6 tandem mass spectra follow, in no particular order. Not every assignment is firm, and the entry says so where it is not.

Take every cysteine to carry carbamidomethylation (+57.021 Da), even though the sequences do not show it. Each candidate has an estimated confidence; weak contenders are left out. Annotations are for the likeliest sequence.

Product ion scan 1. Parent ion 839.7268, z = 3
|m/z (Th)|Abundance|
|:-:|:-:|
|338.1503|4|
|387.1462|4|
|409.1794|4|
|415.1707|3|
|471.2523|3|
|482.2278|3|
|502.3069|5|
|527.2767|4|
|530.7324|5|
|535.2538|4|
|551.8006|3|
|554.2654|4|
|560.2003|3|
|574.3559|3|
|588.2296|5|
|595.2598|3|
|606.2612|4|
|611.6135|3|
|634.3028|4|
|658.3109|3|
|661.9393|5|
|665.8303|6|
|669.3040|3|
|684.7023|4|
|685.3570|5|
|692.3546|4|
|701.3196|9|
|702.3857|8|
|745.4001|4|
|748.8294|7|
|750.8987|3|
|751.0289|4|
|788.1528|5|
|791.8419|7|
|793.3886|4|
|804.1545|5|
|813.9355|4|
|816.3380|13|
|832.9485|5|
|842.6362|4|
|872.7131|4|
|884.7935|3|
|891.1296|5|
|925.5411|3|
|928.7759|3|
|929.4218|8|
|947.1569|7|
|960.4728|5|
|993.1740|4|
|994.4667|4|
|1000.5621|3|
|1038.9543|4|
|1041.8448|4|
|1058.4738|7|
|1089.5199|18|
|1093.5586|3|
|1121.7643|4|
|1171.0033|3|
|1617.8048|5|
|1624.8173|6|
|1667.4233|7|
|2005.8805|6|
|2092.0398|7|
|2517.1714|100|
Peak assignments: 502.3069 -> y4 | 702.3857 -> y6 +EA | 960.4728 -> y8 +EE | 1089.5199 -> y9 +E | 665.8303 -> y11²⁺ +QL | 816.3380 -> b7 | 929.4218 -> b8 +L | 1058.4738 -> b9 +E | 685.3570 -> y6-NH3 | 588.2296 -> b5-H2O | 701.3196 -> b6-H2O | 994.4667 -> b9-CH4SO | 2517.1714 -> precursor
Interpretation: M(ox)AQQMLD(-h2o)LEEQLEEEEAARQK
Certainty: very low
Could also be: MAQQM(ox)LD(-h2o)LEEQLEEEEAARQK (very low)
The doubt is over which residue is modified.

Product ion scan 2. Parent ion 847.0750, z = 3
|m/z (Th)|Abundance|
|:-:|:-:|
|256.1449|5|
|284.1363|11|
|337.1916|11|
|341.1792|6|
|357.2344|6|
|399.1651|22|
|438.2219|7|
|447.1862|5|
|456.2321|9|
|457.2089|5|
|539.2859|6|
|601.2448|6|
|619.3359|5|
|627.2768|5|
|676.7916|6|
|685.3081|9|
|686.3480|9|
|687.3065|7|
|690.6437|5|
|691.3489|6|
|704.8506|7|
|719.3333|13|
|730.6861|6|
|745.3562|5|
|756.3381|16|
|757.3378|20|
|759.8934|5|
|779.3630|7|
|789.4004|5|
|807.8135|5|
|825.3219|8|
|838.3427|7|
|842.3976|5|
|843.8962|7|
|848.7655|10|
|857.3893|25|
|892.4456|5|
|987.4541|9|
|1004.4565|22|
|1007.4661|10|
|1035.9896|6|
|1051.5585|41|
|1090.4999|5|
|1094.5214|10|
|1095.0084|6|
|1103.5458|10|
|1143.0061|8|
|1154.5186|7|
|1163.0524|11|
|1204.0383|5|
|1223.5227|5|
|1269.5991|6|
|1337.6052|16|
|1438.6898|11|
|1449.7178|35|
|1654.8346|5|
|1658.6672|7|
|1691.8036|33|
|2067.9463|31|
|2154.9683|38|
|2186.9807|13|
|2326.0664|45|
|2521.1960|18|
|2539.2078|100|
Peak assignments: 456.2321 -> y4 | 685.3081 -> y6 +ND | 756.3381 -> y7 +A | 857.3893 -> y8 +T | 1004.4565 -> y9 +F | 779.3630 -> y14²⁺ | 2067.9463 -> y18 | 2154.9683 -> y19 +S | 1163.0524 -> y21²⁺ +GI | 1337.6052 -> b12 | 892.4456 -> b16²⁺ | 438.2219 -> y4-H2O | 1154.5186 -> y21-NH3²⁺ | 2539.2078 -> precursor
Interpretation: TLGISPFHEFADVVFTANDSGHR + a sodium ion in place of a proton (+21.982 Da) (site open)
Certainty: low

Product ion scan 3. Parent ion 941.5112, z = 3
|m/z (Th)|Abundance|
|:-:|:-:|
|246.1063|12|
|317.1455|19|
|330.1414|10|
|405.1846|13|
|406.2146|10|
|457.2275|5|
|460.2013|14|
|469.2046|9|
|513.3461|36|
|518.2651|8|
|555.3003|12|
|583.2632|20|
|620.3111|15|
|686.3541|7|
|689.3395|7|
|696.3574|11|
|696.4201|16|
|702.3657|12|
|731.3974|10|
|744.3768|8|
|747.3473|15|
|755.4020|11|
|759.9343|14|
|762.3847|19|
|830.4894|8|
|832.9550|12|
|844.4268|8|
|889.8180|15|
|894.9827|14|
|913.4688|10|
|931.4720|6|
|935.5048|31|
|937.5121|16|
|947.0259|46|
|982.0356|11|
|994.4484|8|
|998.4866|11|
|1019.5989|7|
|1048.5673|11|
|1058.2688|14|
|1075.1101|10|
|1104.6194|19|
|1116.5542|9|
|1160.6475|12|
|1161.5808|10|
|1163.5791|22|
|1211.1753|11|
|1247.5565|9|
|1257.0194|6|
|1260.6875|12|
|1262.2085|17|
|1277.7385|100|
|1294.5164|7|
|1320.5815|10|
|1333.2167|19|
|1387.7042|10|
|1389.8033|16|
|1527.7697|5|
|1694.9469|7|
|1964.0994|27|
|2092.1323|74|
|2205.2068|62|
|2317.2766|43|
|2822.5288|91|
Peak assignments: 513.3461 -> y4 | 1277.7385 -> y11 | 982.0356 -> y17²⁺ | 2092.1323 -> y18 +E | 2205.2068 -> y19 +L | 1260.6875 -> y22²⁺ +TTL | 246.1063 -> b3 +SAS | 731.3974 -> b8 | 931.4720 -> b10 +EA | 937.5121 -> y16-H2O²⁺ | 913.4688 -> b10-H2O | 1527.7697 -> b15-H2O | 935.5048 -> precursor-H2O³⁺ | 317.1455 -> internal ASGT
Interpretation: SASGTTLLEALDCILPPTRPTDKPLR
Certainty: fairly high
Precursor error: +3.9 ppm | Peptide ends: one end was not made by the enzyme

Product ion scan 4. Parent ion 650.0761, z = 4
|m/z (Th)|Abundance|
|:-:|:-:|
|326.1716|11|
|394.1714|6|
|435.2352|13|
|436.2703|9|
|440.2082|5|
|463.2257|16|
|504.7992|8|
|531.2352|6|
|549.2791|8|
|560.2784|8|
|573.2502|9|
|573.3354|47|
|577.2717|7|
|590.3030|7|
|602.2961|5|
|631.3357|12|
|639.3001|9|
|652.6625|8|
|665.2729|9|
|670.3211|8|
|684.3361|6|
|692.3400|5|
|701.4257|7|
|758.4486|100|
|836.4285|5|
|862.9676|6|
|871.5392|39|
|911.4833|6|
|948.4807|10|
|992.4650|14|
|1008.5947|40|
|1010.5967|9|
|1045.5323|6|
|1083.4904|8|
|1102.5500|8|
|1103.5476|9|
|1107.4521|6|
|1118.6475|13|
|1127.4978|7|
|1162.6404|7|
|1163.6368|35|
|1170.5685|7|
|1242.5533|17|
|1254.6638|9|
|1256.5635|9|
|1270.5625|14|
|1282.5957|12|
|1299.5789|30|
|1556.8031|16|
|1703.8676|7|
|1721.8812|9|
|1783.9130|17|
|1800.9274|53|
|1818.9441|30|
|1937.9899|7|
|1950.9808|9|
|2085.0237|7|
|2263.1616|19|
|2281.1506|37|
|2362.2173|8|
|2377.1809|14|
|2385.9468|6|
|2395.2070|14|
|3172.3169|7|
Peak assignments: 573.3354 -> y5 | 701.4257 -> y6 +K | 758.4486 -> y7 +G | 871.5392 -> y8 +I | 436.2703 -> y8²⁺ | 1008.5947 -> y9 +H | 504.7992 -> y9²⁺ | 1818.9441 -> y17 | 652.6625 -> y18³⁺ +H | 2085.0237 -> y19 +E | 2281.1506 -> y21 +PV | 2395.2070 -> y22 +N | 1118.6475 -> y10-H2O | 1800.9274 -> y17-H2O | 1937.9899 -> y18-H2O | 2263.1616 -> y21-H2O | 2377.1809 -> y22-H2O | 326.1716 -> internal PVE | 463.2257 -> internal PVEH
Interpretation: AMNPVEHP(ox)FGGGNHQHIGKPSTIR
Certainty: low
Could also be: AMNP(ox)VEHPFGGGNHQHIGKPSTIR (very low); AM(ox)NPVEHPFGGGNHQHIGKPSTIR (very low); AMNPVEHPFGGGNH(ox)QHIGKPSTIR (very low)
The doubt is over which residue is modified.

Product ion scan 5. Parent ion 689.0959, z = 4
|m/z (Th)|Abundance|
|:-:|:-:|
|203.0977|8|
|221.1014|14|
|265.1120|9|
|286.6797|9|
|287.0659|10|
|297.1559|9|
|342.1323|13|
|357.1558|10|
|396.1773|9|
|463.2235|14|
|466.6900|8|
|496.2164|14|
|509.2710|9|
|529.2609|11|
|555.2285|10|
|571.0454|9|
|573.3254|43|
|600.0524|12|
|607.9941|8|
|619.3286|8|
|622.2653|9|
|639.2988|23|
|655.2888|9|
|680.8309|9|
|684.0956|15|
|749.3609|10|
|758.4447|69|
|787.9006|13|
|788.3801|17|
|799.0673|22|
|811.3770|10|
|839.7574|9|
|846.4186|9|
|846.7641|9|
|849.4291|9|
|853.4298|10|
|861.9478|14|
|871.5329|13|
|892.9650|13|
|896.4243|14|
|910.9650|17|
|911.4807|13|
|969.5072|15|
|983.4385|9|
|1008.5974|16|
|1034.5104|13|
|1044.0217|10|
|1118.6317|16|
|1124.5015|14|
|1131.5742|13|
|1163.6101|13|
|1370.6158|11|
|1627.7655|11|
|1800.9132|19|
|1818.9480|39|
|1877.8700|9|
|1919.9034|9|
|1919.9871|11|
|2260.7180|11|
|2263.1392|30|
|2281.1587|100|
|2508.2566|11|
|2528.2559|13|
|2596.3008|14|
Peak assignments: 573.3254 -> y5 | 758.4447 -> y7 +GK | 871.5329 -> y8 +I | 1008.5974 -> y9 +H | 1118.6317 -> y10-H2O | 892.9650 -> y17-H2O²⁺ | 2508.2566 -> y23-H2O | 357.1558 -> b4-H2O
Interpretation: GVAM(ox)NPVEHPFGGGNHQHIGKPSTIR
Certainty: very low
Could also be: GVAMNPVEHP(ox)FGGGNHQHIGKPSTIR (very low)
The doubt is over which residue is modified.

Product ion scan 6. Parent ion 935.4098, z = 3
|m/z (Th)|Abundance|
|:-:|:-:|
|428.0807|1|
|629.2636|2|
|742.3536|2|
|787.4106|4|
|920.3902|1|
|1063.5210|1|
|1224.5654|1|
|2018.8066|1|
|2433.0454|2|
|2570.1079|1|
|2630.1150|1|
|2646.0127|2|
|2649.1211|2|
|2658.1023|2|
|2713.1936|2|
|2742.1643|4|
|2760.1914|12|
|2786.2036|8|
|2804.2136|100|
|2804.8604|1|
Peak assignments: 2433.0454 -> y21 | 2570.1079 -> y22 +H | 629.2636 -> b5 | 742.3536 -> b6 +L | 2658.1023 -> b23 | 1224.5654 -> b11-NH3 | 2630.1150 -> a23 | 2804.2136 -> precursor
Interpretation: AYHEQLSVAEITNACFEPANQM(ox)VK and a calcium ion in place of two protons (+37.947 Da), position not fixed by the fragments
Certainty: very low
Could also be: AYHEQLSVAEITNACFEP(ox)ANQMVK + a calcium ion in place of two protons (+37.947 Da) (site open) (very low)
The doubt is over which residue is modified.

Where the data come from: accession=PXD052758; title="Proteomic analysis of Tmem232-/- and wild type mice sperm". Species: Mus musculus. Protease: trypsin. Acquisition was done on timsTOF Pro. Multiply charged fragments may be listed at their singly charged m/z, since the data were charge-deconvoluted.